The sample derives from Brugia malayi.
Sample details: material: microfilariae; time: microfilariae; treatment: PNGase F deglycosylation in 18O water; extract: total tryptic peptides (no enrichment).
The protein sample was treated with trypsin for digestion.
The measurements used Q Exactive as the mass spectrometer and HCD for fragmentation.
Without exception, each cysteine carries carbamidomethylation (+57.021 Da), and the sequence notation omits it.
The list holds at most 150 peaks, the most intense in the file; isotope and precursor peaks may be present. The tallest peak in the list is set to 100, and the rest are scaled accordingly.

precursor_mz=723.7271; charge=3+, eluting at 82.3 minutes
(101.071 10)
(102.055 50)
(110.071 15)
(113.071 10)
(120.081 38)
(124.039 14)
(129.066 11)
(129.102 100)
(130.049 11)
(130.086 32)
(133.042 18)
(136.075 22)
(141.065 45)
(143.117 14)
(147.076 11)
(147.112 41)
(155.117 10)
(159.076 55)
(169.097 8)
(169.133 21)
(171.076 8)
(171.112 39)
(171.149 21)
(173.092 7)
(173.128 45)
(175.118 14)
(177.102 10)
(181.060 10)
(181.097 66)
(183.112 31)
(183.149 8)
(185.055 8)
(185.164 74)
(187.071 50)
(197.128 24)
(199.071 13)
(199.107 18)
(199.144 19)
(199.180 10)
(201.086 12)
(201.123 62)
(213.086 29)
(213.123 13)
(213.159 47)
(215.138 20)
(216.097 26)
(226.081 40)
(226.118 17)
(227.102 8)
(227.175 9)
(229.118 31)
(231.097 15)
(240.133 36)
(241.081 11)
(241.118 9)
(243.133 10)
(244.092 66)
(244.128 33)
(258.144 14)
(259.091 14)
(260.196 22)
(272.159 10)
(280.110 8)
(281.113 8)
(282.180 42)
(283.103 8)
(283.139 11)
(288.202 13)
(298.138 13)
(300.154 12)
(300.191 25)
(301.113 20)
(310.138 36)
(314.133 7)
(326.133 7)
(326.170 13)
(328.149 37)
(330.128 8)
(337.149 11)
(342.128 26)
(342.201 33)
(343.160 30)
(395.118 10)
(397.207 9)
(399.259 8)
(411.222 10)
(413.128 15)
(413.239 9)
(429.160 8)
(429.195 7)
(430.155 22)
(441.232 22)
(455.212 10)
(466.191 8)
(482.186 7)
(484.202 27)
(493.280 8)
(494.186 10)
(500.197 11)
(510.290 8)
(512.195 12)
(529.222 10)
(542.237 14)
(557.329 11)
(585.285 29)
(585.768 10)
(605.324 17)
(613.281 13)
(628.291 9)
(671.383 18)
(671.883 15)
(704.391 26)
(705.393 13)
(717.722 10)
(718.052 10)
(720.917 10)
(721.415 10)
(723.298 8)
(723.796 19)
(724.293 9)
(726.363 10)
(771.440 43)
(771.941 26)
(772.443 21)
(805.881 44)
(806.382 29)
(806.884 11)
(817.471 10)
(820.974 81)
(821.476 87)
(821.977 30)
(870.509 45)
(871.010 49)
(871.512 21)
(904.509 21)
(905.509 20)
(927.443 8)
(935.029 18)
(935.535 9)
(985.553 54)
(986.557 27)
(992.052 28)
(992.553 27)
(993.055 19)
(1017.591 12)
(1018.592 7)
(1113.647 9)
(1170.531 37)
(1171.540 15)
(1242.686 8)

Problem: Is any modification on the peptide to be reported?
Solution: No modification to report.

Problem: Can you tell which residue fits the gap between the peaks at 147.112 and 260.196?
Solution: That is a gap of 113.084, so it matches leucine or isoleucine (L/I) (residue mass 113.084).

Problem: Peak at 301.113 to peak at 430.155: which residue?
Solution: A residue mass of 129.043, that of glutamate (E), matches the observed gap of 129.042.

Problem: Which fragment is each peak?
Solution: {"102.055": "imm E", "129.102": "y1-H2O", "130.086": "y1-NH3", "147.112": "y1", "159.076": "a2", "187.071": "b2", "260.196": "y2", "272.159": "internal SAL", "282.180": "internal VVT-H2O", "283.103": "b3-H2O", "300.191": "internal VVT", "301.113": "b3", "342.128": "internal PDE", "343.160": "internal NEV", "399.259": "internal VVTV", "413.128": "b4-NH3", "429.160": "internal PDES", "430.155": "b4", "493.280": "y9²⁺", "500.197": "internal PDESA", "512.195": "b5-NH3", "529.222": "b5", "557.329": "y10²⁺", "613.281": "internal PDESAL", "628.291": "b6", "671.383": "y12²⁺", "671.883": "y12²⁺ 13C", "717.722": "prec-H2O³⁺", "718.052": "prec-H2O³⁺ 13C", "720.917": "y13²⁺", "721.415": "y13²⁺ 13C", "771.440": "y14²⁺", "771.941": "y14²⁺ 13C", "772.443": "y14²⁺ 13C2", "820.974": "y15²⁺", "821.476": "y15²⁺ 13C", "821.977": "y15²⁺ 13C2", "870.509": "y16²⁺", "871.010": "y16²⁺ 13C", "871.512": "y16²⁺ 13C2", "935.029": "y17²⁺", "935.535": "y17²⁺ 13C", "985.553": "y9", "986.557": "y9 13C", "992.052": "y18²⁺", "992.553": "y18²⁺ 13C", "993.055": "y18²⁺ 13C2", "1113.647": "y10", "1242.686": "y11"}

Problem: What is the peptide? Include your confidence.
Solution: GENEVVTVVEKPDESALLLK
Probability correct: 99%